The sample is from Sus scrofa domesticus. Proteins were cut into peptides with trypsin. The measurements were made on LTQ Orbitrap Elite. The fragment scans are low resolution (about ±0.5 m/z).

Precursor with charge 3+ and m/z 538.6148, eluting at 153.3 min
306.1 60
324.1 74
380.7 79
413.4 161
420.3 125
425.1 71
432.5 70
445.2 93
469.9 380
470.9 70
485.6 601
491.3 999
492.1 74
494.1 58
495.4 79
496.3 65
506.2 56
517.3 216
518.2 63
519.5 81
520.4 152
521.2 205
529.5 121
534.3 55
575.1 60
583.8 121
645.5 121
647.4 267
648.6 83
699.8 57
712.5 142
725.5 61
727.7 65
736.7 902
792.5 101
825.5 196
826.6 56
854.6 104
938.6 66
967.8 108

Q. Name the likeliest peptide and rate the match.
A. AAPGVDLTELLNNMR
Estimated confidence: confident, 99%
Next best: none in contention

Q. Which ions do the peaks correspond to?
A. 306.1 y2 | 380.7 y6++ | 420.3 y3 | 445.2 y7++ | 517.3 y4-NH3 | 518.2 y4-NH3 13C | 534.3 y4 | 647.4 y5 | 725.5 b8 | 736.7 y13++ | 854.6 b9 | 967.8 b10

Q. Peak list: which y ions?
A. y2, y3, y4, y5, y6, y7 and y13.

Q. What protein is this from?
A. Keratin, type I cytoskeletal 10 (KRT10, I3LDS3), residues 320 to 334; the same sequence is also encoded elsewhere (other genes: 12).

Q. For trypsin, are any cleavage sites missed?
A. Zero missed sites.